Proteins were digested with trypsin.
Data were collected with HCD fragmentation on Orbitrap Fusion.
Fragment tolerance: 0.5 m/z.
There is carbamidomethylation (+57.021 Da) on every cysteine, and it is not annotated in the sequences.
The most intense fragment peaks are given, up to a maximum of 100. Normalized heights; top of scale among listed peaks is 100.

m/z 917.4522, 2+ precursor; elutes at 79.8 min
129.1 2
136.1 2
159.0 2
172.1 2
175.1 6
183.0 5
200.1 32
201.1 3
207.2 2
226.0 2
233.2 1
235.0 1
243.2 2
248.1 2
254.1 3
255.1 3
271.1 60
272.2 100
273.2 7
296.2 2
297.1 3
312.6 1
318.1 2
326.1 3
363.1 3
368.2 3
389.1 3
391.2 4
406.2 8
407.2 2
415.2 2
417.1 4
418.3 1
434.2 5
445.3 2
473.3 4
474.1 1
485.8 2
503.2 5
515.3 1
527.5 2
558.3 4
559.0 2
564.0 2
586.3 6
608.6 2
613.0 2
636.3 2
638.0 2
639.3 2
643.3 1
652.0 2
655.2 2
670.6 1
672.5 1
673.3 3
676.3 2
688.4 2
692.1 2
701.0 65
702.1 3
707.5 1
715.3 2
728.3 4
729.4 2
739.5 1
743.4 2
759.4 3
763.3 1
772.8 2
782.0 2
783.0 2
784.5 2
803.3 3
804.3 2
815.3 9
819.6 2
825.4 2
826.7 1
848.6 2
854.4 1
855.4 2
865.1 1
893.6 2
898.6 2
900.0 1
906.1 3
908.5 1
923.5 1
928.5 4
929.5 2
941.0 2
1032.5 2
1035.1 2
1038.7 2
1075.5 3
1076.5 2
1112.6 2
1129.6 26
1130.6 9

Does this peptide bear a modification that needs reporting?
No, none to report.

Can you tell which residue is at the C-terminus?
Arginine (R).

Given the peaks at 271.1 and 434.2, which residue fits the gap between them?
That is a gap of 163.1, so it matches tyrosine (Y) (residue mass 163.1).

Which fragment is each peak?
- y1 +R, 175.1
- y2 +P, 272.2
- y7, 728.3
- y8 +S, 815.3
- y9 +I, 928.5
- y10 +F, 1075.5
- y13^2+ +PPM, 701.0
- b2 +AQ, 200.1
- b3 +A, 271.1
- b4 +Y, 434.2
- b7 +PPM, 759.4
- b2-NH3, 183.0
- b3-NH3, 254.1
- b4-NH3, 417.1
- a3, 243.2
- a4, 406.2
- a5, 503.2
- imm. Y, 136.1
- b4-NH3 isotope, 418.3
- y7 isotope, 729.4
- y9 isotope, 929.5
- y10 isotope, 1076.5

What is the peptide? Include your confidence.
* AQAYPPMFISGGLNDPR | 99%

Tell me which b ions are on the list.
b2, b3, b4 and b7.